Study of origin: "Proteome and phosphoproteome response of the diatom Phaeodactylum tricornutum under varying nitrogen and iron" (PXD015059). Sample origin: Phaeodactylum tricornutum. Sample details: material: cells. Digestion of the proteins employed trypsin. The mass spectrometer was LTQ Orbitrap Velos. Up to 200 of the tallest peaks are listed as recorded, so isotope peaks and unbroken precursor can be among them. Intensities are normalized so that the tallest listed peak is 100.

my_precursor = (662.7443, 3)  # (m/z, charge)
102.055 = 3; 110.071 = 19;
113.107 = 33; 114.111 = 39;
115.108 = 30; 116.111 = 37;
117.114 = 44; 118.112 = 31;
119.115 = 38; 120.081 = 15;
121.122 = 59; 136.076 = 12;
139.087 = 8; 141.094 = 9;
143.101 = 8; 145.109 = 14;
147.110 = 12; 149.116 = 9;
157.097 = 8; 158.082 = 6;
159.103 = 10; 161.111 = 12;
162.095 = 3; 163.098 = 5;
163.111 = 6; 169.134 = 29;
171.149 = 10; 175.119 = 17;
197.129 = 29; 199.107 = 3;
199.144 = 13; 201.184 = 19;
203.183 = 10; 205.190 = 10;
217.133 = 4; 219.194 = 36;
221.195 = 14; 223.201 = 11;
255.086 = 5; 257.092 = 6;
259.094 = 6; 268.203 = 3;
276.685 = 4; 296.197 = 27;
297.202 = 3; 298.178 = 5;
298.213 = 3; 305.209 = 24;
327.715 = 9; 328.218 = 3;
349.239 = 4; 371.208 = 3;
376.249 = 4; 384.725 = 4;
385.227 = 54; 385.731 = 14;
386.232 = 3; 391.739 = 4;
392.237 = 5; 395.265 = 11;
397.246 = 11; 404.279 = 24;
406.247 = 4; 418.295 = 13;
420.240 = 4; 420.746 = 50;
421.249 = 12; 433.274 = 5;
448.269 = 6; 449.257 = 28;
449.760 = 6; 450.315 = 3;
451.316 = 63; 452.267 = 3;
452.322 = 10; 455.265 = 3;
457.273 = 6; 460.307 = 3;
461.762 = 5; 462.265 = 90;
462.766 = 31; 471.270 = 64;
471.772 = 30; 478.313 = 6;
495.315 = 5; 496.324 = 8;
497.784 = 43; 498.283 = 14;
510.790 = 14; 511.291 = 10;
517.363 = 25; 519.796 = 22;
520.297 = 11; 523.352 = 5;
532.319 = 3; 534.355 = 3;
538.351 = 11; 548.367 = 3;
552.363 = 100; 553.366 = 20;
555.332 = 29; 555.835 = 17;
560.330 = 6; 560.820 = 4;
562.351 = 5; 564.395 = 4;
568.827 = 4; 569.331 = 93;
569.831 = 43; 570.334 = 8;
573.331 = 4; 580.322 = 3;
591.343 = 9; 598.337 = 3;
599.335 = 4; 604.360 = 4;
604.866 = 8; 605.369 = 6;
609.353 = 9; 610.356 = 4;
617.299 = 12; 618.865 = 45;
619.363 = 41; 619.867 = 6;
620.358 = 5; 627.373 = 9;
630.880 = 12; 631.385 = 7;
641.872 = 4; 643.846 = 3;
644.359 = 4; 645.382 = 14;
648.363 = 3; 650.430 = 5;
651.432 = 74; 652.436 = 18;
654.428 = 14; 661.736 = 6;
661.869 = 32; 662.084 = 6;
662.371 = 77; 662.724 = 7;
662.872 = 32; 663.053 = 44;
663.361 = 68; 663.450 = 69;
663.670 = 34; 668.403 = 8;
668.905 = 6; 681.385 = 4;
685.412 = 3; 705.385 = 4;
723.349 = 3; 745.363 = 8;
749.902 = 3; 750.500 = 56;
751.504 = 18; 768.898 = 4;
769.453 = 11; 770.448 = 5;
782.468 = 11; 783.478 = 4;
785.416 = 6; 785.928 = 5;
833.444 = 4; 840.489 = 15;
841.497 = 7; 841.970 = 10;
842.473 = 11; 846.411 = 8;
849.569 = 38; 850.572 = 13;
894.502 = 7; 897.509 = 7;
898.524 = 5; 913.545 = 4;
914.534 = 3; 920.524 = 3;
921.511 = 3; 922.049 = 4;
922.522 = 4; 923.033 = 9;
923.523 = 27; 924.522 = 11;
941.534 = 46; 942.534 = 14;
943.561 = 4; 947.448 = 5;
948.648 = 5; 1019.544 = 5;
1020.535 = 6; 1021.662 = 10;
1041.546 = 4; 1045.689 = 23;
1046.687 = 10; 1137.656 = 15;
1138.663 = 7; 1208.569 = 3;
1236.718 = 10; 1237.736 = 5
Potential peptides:
- [+304.2054]-VLHDATPVVVVTK[+304.2054] (confidence 99%)
Precursor error: -1.2 ppm | Intensity explained: 60% | Backbone bonds with an ion: 12 of 12 | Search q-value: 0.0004
Fragment assignments: y1 (451.316); y2 (552.363); y2++ (276.685); y3 (651.432); y4 (750.500); y5 (849.569); y7 (1045.689); y7++ (523.352); b1 (404.279); b2 (517.363); b3 (654.428); b3++ (327.715); b4 (769.453); b4++ (385.227); b5 (840.489); b5++ (420.746); b6 (941.534); b6++ (471.270); b7++ (519.796); b8 (1137.656); b8++ (569.331); b9 (1236.718); b9++ (618.865); b10++ (668.403); y2-H2O (534.355); b6-H2O (923.523); b6-H2O++ (462.265); b7-H2O++ (510.790); b8-H2O++ (560.330); int PV-CO (169.134); int VV-CO (171.149); int PV (197.129); int TP (199.107); int VV (199.144); int PVV (296.197); int TPV (298.178); int VVV (298.213); int PVVV (395.265); int TPVV (397.246); imm. H (110.071); intact tag (305.209); reporter (113.107); reporter (114.111); reporter (115.108); reporter (116.111); reporter (117.114); reporter (118.112); reporter (119.115); reporter (121.122); int PVV M+1 (297.202); b3++ M+1 (328.218); b4++ M+1 (385.731); b4++ M+2 (386.232); b5++ M+1 (421.249); y1 M+1 (452.322); b6-H2O++ M+1 (462.766); b6++ M+1 (471.772); b7-H2O++ M+1 (511.291); b7++ M+1 (520.297); y2 M+1 (553.366); b8++ M+1 (569.831); b8++ M+2 (570.334); b9++ M+1 (619.363); b9++ M+2 (619.867); y3 M+1 (652.436); b10++ M+1 (668.905); y4 M+1 (751.504); b5 M+1 (841.497); y5 M+1 (850.572); b6-H2O M+1 (924.522); b6 M+1 (942.534); y7 M+1 (1046.687); b8 M+1 (1138.663)